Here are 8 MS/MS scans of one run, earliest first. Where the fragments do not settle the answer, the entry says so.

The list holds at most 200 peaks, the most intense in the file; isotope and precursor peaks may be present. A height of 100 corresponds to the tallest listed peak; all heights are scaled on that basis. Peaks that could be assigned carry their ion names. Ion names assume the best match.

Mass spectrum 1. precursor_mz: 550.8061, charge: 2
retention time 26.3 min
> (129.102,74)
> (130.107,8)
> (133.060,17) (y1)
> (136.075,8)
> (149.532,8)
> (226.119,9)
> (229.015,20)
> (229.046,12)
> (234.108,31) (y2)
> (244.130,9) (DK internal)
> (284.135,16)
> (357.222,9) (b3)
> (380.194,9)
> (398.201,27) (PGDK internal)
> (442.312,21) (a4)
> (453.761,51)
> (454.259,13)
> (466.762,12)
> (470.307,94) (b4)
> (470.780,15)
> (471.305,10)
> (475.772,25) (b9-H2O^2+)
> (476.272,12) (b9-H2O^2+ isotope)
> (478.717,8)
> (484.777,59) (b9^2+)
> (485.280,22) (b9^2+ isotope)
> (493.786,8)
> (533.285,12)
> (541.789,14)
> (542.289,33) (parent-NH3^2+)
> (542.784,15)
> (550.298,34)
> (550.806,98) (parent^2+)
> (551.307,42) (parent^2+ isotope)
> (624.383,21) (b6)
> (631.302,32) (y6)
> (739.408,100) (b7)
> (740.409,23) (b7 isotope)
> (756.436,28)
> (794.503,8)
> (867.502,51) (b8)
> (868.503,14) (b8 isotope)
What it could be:
1) RSILPGDKTN (prob. 0.99)
Calculated monoisotopic mass: 1099.5986 Da
Mass error: -0.8 ppm
Matched intensity: 66%
Precursor neutral mass: 1099.598 Da
Peptide ends: one end was not made by the enzyme

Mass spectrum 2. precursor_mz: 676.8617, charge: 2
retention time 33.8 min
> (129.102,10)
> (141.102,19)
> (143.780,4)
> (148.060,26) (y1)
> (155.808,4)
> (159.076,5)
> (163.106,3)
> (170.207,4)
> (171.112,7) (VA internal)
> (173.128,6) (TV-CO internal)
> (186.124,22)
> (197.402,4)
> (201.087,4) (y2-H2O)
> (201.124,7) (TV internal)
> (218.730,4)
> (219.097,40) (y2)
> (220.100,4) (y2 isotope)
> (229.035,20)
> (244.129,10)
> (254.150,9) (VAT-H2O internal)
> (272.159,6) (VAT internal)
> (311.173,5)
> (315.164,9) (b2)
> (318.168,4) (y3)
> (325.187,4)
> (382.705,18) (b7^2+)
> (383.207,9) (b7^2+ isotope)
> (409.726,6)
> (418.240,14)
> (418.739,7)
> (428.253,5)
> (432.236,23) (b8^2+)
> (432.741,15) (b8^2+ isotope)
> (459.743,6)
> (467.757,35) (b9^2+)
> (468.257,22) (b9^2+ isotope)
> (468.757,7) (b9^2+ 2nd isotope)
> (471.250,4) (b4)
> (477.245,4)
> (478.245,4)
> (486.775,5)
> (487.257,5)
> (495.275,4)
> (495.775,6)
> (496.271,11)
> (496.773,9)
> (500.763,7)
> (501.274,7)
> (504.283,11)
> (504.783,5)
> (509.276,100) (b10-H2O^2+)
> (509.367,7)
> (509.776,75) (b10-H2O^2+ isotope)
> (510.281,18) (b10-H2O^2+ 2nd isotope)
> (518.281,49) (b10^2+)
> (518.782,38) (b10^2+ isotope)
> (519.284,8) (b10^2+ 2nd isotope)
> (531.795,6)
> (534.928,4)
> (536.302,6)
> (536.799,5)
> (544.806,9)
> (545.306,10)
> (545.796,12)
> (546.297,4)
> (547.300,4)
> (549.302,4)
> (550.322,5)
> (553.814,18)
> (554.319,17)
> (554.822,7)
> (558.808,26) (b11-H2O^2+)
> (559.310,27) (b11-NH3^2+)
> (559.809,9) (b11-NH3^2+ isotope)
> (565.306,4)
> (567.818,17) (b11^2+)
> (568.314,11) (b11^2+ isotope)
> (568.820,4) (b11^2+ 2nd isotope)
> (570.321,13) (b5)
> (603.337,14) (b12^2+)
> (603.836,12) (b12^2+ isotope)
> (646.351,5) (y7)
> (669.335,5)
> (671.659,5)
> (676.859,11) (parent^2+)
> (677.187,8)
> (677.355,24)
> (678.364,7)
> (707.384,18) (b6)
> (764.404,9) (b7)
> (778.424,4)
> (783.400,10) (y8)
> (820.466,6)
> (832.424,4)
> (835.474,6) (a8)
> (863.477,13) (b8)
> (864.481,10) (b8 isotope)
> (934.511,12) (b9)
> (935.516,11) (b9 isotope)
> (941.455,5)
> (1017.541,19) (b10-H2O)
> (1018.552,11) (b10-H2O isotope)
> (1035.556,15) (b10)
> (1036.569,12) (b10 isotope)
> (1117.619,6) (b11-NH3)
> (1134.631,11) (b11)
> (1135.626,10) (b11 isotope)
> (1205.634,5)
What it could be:
1) K[+57.0215]EGVVHGVATVAE (prob. 0.45)
2) [+57.0215]-KEGVVHGVATVAE (prob. 0.25)
3) KE[+57.0215]GVVHGVATVAE (prob. 0.20)
The fragments leave the site open.
Precursor neutral mass: 1351.709 Da

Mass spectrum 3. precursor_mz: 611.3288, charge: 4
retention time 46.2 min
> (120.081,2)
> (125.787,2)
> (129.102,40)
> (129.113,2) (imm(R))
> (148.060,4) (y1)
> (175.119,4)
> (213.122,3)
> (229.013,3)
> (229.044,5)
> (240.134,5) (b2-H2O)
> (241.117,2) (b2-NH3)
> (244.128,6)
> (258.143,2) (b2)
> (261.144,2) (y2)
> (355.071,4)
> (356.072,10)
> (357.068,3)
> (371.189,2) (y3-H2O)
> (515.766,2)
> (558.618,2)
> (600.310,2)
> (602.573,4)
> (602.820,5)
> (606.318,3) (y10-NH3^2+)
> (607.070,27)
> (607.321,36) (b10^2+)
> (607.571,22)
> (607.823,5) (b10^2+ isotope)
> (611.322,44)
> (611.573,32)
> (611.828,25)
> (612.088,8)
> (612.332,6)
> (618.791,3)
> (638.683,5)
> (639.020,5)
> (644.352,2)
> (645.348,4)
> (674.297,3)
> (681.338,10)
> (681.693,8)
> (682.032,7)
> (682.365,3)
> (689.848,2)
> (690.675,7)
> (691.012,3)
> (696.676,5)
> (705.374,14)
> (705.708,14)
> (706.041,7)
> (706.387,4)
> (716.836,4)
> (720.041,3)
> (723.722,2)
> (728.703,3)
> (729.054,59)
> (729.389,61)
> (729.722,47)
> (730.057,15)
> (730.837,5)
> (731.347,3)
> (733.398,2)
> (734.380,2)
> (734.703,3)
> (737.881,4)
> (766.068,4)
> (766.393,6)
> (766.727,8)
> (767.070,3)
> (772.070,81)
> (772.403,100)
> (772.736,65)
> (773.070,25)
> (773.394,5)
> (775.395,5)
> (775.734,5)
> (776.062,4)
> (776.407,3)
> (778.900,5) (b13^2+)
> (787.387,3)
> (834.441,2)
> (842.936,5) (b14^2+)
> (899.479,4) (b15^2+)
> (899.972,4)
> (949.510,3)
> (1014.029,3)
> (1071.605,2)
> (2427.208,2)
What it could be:
1) KEKVPC[+57.0215]ILMNNTQQLRVQLE at M+1 (prob. 0.85)
Calculated monoisotopic mass: 2440.2930 Da
Matched intensity: 8%
Precursor neutral mass: 2441.286 Da (M+1 peak)

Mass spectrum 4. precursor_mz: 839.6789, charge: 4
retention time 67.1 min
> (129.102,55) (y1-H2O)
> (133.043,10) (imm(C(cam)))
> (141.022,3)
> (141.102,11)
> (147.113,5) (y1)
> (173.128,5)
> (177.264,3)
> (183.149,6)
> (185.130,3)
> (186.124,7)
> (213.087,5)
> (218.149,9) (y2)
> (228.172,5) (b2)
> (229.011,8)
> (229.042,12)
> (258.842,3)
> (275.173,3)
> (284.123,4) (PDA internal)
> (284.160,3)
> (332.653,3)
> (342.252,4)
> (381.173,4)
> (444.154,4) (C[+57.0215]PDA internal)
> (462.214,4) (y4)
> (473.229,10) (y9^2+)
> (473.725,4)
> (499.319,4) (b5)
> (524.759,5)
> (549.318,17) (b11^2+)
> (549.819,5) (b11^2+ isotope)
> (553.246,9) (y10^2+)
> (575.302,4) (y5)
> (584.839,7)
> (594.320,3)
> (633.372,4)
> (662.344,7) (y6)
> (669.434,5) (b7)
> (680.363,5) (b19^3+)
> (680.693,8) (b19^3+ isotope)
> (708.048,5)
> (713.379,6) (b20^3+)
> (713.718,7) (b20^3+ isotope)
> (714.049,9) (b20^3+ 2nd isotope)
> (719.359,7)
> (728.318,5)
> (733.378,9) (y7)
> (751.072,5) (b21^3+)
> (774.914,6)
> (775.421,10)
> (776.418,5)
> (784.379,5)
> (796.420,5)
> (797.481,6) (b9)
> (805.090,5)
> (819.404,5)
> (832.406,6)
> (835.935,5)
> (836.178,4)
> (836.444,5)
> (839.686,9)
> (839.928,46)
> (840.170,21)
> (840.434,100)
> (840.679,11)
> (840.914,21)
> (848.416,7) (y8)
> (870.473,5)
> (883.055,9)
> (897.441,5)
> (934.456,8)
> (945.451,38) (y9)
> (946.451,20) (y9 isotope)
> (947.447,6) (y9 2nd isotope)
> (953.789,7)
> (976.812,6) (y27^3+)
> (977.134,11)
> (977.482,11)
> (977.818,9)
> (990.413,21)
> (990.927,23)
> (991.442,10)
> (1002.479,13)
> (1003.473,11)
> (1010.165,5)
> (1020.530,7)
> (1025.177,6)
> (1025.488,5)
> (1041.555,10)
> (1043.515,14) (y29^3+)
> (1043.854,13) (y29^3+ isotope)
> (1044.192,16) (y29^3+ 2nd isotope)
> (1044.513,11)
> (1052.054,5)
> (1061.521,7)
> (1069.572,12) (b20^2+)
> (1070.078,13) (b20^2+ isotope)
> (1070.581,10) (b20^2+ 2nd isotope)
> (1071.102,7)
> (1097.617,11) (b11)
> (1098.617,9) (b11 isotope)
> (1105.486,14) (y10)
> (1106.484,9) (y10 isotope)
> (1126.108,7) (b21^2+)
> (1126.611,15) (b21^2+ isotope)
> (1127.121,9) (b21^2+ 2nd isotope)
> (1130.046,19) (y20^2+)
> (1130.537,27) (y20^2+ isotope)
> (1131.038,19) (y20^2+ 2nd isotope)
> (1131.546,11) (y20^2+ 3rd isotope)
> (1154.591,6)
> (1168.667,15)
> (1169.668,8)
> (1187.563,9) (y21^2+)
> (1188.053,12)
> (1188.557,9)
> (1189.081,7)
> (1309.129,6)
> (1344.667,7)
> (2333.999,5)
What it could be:
1) KVTVAGLAGK[+57.0215]DPVQC[+57.0215]SRDVVIC[+57.0215]PDASLEDAK (prob. 0.60)
2) KVTVAGLAGKD[+57.0215]PVQC[+57.0215]SRDVVIC[+57.0215]PDASLEDAK (prob. 0.10)
The fragments leave the site open.
Precursor neutral mass: 3354.686 Da

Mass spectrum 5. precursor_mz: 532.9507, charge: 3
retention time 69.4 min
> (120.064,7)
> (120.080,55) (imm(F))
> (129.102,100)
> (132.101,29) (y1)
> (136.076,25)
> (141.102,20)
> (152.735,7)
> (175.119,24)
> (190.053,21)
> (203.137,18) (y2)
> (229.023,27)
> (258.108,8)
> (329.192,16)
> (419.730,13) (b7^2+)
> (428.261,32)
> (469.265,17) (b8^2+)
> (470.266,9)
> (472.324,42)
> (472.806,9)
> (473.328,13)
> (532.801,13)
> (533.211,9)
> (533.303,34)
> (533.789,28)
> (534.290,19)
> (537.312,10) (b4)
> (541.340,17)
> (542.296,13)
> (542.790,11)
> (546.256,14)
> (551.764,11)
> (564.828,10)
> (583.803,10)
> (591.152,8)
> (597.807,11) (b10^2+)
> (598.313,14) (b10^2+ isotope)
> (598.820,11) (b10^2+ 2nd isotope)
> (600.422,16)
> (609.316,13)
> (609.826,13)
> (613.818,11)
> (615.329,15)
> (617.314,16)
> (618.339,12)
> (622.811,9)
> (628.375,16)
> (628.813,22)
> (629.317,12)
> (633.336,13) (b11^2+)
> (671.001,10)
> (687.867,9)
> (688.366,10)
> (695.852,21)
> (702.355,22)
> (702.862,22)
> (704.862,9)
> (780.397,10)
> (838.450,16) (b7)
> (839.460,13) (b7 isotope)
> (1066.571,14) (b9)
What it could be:
1) KTH[+57.0215]LPGFVEQAEAL (prob. 0.70)
Precursor neutral mass: 1595.830 Da

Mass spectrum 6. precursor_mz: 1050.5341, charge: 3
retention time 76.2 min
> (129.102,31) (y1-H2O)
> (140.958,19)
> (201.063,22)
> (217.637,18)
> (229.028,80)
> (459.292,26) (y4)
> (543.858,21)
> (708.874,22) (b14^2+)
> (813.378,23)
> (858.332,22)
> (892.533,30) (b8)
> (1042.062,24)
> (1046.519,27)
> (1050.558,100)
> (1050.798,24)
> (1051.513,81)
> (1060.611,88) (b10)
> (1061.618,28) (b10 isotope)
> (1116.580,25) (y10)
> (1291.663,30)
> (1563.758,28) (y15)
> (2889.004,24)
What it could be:
1) KPTPIQLNPAPDGSAVN[+0.9840]GTSSAETNLEALQK (prob. 0.50)
2) KPTPIQLNPAPDGSAVNGTSSAETN[+0.9840]LEALQK (prob. 0.05)
The fragments leave the site open.
Precursor neutral mass: 3148.580 Da

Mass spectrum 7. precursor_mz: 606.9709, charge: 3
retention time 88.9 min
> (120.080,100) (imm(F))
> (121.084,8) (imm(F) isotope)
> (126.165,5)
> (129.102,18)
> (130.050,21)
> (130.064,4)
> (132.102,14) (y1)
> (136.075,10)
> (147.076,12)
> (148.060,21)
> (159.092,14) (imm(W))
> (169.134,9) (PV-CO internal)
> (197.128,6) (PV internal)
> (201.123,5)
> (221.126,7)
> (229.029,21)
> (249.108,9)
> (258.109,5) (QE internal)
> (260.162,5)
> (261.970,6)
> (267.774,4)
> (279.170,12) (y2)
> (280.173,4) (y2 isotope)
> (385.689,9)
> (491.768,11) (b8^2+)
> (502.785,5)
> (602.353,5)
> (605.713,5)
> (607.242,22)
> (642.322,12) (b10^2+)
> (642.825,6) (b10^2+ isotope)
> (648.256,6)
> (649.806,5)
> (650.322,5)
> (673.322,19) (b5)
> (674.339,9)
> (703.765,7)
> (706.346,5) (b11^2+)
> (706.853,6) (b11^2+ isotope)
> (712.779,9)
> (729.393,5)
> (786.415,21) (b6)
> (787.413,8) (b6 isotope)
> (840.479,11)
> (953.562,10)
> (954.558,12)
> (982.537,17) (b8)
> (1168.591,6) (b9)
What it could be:
1) KRTD[+57.0215]DIPVWDQEFL (prob. 0.35)
2) KRTDD[+57.0215]IPVWDQEFL (prob. 0.35)
The fragments leave the site open.
Precursor neutral mass: 1817.891 Da

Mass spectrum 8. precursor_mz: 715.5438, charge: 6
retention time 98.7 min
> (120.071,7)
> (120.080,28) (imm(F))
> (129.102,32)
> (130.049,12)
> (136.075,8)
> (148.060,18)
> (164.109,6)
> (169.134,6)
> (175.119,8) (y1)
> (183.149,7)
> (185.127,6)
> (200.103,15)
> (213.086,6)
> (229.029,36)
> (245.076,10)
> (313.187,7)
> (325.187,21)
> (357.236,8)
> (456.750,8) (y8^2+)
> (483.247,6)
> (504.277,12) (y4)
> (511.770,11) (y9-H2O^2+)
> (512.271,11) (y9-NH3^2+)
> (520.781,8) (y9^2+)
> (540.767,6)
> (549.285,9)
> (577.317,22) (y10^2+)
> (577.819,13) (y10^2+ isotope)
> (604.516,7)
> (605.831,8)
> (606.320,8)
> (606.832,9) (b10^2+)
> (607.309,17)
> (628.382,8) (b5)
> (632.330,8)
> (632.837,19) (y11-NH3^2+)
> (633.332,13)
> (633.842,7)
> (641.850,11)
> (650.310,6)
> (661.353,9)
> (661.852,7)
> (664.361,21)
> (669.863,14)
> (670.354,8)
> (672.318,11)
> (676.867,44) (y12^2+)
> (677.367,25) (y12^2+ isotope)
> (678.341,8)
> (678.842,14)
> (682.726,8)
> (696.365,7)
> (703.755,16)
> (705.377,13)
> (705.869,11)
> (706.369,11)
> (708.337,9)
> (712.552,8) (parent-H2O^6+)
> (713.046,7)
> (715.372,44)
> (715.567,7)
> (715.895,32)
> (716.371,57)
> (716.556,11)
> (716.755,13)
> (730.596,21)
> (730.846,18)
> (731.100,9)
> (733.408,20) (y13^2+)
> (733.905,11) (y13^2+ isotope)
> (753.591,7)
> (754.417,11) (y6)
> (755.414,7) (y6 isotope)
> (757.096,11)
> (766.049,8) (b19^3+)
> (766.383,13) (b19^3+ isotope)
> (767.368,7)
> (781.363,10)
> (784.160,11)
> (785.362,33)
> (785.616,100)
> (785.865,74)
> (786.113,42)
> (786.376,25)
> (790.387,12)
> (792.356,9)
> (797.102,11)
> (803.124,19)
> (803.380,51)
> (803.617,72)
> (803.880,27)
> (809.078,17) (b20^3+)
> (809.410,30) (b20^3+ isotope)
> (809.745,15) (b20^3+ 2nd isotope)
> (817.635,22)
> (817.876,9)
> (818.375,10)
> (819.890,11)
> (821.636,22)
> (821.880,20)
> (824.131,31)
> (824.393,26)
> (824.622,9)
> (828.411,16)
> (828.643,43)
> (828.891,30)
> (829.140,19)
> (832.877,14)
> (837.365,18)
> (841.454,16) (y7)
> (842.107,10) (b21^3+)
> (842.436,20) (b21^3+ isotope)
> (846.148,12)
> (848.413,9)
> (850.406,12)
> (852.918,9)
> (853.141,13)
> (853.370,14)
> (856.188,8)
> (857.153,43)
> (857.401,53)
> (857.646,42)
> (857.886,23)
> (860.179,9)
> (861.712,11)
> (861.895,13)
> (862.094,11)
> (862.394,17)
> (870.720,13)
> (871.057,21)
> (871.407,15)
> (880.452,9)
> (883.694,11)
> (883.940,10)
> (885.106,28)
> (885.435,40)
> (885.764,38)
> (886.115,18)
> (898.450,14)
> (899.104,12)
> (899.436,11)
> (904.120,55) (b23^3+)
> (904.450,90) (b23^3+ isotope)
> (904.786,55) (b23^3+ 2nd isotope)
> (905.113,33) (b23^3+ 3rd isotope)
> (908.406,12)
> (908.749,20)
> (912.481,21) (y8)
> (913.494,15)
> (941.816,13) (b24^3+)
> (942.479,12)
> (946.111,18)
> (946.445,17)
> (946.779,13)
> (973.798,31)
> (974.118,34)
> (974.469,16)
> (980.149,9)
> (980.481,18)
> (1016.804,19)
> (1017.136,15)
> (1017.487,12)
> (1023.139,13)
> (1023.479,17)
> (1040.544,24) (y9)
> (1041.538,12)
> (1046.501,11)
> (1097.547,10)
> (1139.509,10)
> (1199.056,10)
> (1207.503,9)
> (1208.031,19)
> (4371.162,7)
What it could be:
1) KK[+57.0215]VQSLQDEVAFLRSNHEEEVADLLAQIQASHITVER (prob. 0.10)
2) KKVQSLQD[+57.0215]EVAFLRSNHEEEVADLLAQIQASHITVER (prob. 0.10)
3) KKVQSLQDE[+57.0215]VAFLRSNHEEEVADLLAQIQASHITVER (prob. 0.10)
The fragments leave the site open.
Precursor neutral mass: 4287.219 Da

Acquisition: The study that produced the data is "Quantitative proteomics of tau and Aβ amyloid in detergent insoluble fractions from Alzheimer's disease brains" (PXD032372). This sample is of Homo sapiens origin. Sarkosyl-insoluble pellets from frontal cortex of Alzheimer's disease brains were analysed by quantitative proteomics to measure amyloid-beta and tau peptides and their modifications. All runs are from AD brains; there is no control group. Conditions of this sample: material: frontal cortex; clinical group: Alzheimer's disease. The enzyme used for digestion was Lys-N. Instrument = Orbitrap Eclipse; fragmentation = HCD.